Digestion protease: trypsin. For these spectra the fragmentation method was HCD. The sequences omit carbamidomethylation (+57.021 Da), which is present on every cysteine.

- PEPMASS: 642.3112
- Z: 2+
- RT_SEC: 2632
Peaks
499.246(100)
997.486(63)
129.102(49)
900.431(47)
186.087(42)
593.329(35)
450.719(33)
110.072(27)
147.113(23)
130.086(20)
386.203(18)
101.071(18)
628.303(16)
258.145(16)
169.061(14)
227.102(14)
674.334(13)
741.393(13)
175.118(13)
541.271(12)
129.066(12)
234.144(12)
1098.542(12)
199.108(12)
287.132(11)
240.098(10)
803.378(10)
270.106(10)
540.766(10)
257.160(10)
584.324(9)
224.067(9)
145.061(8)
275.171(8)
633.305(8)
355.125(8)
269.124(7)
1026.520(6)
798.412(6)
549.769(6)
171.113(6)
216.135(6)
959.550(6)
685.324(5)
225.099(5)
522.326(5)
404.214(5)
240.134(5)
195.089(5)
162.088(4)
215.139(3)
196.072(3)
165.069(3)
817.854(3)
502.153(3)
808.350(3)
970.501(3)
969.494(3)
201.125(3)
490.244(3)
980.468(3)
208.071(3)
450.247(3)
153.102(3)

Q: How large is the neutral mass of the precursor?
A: 1282.608 Da, the result of (m/z minus 1.00728) times 2.

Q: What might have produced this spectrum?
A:
1) GQTPPESHFQR (very high)

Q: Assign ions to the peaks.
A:
175.118,y1
450.247,y3
674.334,y5
803.378,y6
900.431,y7
450.719,y7 2+
997.486,y8
499.246,y8 2+
1098.542,y9
549.769,y9 2+
186.087,b2
287.132,b3
490.244,y8-H2O 2+
540.766,y9-H2O 2+
169.061,b2-NH3
269.124,b3-H2O
270.106,b3-NH3
633.305,prec-H2O 2+
171.113,int TP-CO
199.108,int TP
225.099,int SH
227.102,int PE
101.071,immonium Q
110.072,immonium H
541.271,y9-H2O 2+ isotope

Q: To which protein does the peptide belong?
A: Spermatogenesis-associated protein 31E1 (SPATA31E1, Q6ZUB1), residues 1255 to 1265.

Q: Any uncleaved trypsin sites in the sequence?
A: None were missed.

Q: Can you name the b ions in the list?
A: b2 and b3.

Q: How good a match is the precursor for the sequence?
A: The calculated m/z comes out at 642.3100, for an error of +1.9 ppm.